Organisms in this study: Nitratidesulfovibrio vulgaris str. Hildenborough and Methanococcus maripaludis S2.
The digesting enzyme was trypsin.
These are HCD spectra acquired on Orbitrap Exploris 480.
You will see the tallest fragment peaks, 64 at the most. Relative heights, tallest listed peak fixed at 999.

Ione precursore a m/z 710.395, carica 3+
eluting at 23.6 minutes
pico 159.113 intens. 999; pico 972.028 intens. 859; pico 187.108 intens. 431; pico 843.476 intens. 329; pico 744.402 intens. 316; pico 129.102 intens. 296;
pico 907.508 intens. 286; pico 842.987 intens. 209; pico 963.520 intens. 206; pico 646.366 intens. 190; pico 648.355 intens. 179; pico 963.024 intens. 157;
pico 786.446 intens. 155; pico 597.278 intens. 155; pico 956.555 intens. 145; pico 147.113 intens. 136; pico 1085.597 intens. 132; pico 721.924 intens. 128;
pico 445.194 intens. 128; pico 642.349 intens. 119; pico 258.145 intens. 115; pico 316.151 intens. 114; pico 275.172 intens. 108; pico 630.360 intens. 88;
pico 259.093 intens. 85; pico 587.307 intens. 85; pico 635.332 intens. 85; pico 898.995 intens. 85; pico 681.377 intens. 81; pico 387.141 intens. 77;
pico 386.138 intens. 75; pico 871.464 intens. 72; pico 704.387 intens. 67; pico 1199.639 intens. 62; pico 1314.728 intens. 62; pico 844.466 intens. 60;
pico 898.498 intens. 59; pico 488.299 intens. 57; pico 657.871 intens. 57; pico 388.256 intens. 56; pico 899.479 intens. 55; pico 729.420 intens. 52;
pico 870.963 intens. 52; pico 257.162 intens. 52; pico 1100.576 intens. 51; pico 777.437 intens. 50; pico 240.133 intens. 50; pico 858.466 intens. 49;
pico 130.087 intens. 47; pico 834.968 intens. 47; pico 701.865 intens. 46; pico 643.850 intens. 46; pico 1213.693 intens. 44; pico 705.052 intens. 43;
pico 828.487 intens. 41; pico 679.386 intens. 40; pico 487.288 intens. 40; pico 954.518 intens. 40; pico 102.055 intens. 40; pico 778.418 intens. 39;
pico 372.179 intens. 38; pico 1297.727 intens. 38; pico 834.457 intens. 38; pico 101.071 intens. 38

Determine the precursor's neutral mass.
The m/z less the proton mass (1.00728), all multiplied by 3, is 2128.163 Da.

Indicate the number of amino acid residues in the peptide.
Its length is 18 residues.

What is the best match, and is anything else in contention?
SVEELEKTKELVNNQIQK
Posterior probability: 90%

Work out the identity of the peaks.
a2 = 159.113, y16^2 = 972.028, b2 = 187.108, y7 = 843.476, y6 = 744.402, y1-18 = 129.102, y15^2 = 907.508, y14^2 = 842.987, y16-17^2 = 963.520, y16^3 = 648.355, y16-18^2 = 963.024, y13^2 = 786.446, y8 = 956.555, y1 = 147.113, y9 = 1085.597, y12^2 = 721.924, b4 = 445.194, y2-17 = 258.145, b3 = 316.151, y2 = 275.172, y5 = 630.360, internal EE = 259.093, b10^2 = 587.307, b11-17^2 = 635.332, y15-17^2 = 898.995, y17^3 = 681.377, p-18^3 = 704.387, y15-18^2 = 898.498, y11^2 = 657.871, y3 = 388.256, y2-18 = 257.162, y13-18^2 = 777.437, y1-17 = 130.087, b11^2 = 643.850, y10 = 1213.693, internal EKTK = 487.288, Imm-E = 102.055, internal EEL = 372.179, y11-17 = 1297.727, Imm-Q = 101.071